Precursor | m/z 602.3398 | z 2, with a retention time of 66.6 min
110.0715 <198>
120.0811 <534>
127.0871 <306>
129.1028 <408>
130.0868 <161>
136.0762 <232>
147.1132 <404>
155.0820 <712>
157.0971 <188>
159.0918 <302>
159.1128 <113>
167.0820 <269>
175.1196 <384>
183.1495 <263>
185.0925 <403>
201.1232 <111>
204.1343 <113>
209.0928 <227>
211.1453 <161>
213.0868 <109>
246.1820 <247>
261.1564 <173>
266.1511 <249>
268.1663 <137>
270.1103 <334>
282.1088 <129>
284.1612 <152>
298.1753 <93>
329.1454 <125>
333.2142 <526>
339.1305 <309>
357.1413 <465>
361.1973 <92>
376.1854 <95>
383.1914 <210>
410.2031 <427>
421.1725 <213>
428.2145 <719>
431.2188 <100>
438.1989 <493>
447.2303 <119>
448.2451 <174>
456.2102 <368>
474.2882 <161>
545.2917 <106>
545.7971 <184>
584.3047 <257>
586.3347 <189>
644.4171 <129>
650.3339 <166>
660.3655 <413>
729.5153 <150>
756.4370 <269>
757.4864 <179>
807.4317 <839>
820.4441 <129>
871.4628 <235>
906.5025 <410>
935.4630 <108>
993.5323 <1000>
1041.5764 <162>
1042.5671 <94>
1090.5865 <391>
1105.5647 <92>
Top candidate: IPSVFWIWR
Conf.: near certain
Modified residues: none
Monoisotopic mass: 1202.6600 Da
Error: +4.1 ppm
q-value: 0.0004
Annotation:
175.12	y1
361.20	y2
474.29	y3
660.37	y4
807.43	y5
906.50	y6
993.53	y7
1090.59	y8
545.80	y8(2+)
211.15	b2
298.18	b3
183.15	a2
266.15	int(PSV-H2O)
284.16	int(PSV)
120.08	immonium F
159.09	immonium W

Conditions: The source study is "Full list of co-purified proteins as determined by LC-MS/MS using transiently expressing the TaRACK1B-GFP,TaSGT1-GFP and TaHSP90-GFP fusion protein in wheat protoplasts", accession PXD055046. Taxon: Triticum aestivum. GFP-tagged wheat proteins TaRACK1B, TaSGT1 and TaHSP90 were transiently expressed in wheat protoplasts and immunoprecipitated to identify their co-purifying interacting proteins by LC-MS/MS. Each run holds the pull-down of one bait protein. The protease used was trypsin. The fragments were produced by HCD.